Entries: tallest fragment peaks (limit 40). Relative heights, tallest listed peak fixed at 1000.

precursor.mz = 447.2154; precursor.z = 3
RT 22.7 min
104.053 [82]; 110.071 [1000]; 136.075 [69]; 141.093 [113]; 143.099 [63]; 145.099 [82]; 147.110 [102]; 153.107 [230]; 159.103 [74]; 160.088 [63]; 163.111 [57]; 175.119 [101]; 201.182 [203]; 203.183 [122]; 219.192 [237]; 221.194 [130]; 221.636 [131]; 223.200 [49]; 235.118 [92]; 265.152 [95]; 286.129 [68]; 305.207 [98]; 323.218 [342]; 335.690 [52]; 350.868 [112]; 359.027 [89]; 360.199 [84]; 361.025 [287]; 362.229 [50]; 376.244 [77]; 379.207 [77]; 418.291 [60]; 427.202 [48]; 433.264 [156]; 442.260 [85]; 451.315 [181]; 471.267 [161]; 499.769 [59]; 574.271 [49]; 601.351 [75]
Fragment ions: 104.053 is immonium M, 110.071 is immonium H, 175.119 is y1, 376.244 is b1, 427.202 is y3, 433.264 is b2, 574.271 is y4
Best match: (+304.21)-AGMSDFHDR
Posterior probability: 60%
Could also be: none close
Observed mass: 1338.624 Da

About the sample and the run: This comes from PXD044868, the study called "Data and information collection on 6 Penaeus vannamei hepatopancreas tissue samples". The sample originates from Penaeus vannamei. Cleavage enzyme: trypsin. MS used: Q Exactive HF.